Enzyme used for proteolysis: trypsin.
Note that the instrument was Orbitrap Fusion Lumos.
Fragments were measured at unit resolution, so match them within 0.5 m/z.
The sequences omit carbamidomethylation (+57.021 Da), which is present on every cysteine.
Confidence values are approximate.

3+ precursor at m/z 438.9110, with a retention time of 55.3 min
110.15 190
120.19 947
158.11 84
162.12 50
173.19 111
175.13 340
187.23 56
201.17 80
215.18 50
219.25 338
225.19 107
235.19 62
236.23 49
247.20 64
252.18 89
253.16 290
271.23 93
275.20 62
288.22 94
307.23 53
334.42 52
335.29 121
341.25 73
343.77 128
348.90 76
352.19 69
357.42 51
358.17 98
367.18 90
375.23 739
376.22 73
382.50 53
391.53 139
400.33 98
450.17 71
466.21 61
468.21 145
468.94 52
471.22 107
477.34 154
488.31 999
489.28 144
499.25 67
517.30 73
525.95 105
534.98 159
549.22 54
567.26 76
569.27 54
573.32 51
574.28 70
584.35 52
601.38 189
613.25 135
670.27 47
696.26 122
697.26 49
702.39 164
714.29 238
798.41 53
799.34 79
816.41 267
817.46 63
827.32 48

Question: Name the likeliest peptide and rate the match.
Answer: FVDHNTLISLR [99%]

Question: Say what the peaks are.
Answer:
  175.13 y1 +R
  288.22 y2 +L
  375.23 y3 +S
  488.31 y4 +I
  601.38 y5 +L
  702.39 y6 +T
  816.41 y7 +N
  477.34 y8(2+) +H
  534.98 y9(2+) +D
  247.20 b2 +FV
  499.25 b4 +DH
  613.25 b5 +N
  307.23 b5(2+)
  714.29 b6 +T
  827.32 b7 +L
  158.11 y1-NH3
  271.23 y2-NH3
  468.21 y8-H2O(2+)
  525.95 y9-H2O(2+)
  696.26 b6-H2O
  219.25 a2
  110.15 immonium H
  120.19 immonium F
  376.22 y3 iso1
  489.28 y4 iso1
  817.46 y7 iso1

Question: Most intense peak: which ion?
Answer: m/z 488.31 = y4; the last 4 residues (ISLR), charge 1+.

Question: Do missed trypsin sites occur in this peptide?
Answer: Missed sites: 0.

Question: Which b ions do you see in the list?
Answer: b2, b4, b5, b6 and b7.